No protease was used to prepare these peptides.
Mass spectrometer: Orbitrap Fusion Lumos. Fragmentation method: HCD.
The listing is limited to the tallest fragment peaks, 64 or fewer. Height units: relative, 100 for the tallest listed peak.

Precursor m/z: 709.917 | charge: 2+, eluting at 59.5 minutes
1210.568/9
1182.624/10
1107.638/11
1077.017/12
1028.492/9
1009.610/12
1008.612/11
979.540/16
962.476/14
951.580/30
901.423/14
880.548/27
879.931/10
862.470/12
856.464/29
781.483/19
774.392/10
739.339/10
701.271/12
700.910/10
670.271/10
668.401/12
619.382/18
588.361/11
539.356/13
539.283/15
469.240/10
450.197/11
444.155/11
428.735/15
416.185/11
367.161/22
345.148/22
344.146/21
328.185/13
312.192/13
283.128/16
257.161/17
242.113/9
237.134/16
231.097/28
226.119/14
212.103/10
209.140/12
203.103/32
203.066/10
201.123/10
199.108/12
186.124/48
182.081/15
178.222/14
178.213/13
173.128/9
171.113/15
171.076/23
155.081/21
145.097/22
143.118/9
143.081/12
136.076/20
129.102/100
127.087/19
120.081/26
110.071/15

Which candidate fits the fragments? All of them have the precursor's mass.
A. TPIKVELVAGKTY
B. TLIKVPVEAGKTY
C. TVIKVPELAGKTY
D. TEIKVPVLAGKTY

Best fit: A
The b and y ions that match come to 14 for A, 7 for B, 8 for C and 9 for D.

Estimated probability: 0.99
Interpreted peaks: immonium Y (136.076) | a2 (171.113) | y1 (182.081) | b2 (199.108) | int. AGK (257.161) | y2 (283.128) | b3 (312.192) | y5 (539.283) | b5 (539.356) | b12++ (619.382) | b6 (668.401) | prec-H2O++ (700.910) | b7 (781.483) | y8-H2O (862.470) | b8 (880.548) | b9 (951.580) | y9 (979.540) | b10 (1008.612) | b10 isotope (1009.610) | y10 (1107.638)